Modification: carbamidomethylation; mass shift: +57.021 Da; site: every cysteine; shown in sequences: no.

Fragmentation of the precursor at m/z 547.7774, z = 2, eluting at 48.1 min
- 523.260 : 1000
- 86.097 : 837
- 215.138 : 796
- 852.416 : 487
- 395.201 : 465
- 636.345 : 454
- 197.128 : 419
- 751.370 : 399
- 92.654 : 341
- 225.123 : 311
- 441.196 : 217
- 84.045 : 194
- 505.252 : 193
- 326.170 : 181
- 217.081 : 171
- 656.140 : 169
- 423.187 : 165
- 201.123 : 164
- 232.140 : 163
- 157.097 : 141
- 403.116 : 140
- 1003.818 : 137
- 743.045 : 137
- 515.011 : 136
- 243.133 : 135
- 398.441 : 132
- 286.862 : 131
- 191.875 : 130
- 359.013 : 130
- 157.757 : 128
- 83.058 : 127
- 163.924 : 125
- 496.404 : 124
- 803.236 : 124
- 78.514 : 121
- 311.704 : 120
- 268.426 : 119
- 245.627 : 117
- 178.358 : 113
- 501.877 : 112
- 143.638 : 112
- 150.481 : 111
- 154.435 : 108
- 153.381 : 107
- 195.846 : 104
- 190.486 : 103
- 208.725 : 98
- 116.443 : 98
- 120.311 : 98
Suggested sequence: ELTDIQYGR
Match confidence: 99%
Close rivals: -
Precursor mass error: -0.1 ppm | Intensity explained: 56% | Backbone bonds with an ion: 6 of 8 | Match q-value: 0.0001 | From protein: Branched-chain-amino-acid aminotransferase (BCAT2, A0A671XCP9) | Protein positions: 372-380 | Organism: Sparus aurata
Assigned peaks:
- 523.260 : 1000 "y4"
- 86.097 : 837 "Imm-L/I"
- 215.138 : 796 "a2"
- 852.416 : 487 "y7"
- 395.201 : 465 "y3"
- 636.345 : 454 "y5"
- 197.128 : 419 "?"
- 751.370 : 399 "y6"
- 92.654 : 341 "?"
- 225.123 : 311 "b2-H2O"
- 441.196 : 217 "b4-H2O"
- 84.045 : 194 "Imm-E-H2O"
- 505.252 : 193 "y4-H2O"
- 326.170 : 181 "b3-H2O"
- 217.081 : 171 "int(TD)"
- 656.140 : 169 "?"
- 423.187 : 165 "?"
- 201.123 : 164 "?"
- 232.140 : 163 "y2"
- 157.097 : 141 "?"
- 403.116 : 140 "?"
- 1003.818 : 137 "?"
- 743.045 : 137 "?"
- 515.011 : 136 "?"
- 243.133 : 135 "b2"
- 398.441 : 132 "?"
- 286.862 : 131 "?"
- 191.875 : 130 "?"
- 359.013 : 130 "?"
- 157.757 : 128 "?"
- 83.058 : 127 "?"
- 163.924 : 125 "?"
- 496.404 : 124 "?"
- 803.236 : 124 "?"
- 78.514 : 121 "?"
- 311.704 : 120 "?"
- 268.426 : 119 "?"
- 245.627 : 117 "?"
- 178.358 : 113 "?"
- 501.877 : 112 "?"
- 143.638 : 112 "?"
- 150.481 : 111 "?"
- 154.435 : 108 "?"
- 153.381 : 107 "?"
- 195.846 : 104 "?"
- 190.486 : 103 "?"
- 208.725 : 98 "?"
- 116.443 : 98 "?"
- 120.311 : 98 "?"

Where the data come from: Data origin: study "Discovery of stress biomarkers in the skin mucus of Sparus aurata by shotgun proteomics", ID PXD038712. Derived from Sparus aurata. Sample conditions: material: skin mucus; treatment: hypoxia. The proteins underwent trypsin digestion. What were the spectra measured on? Q Exactive.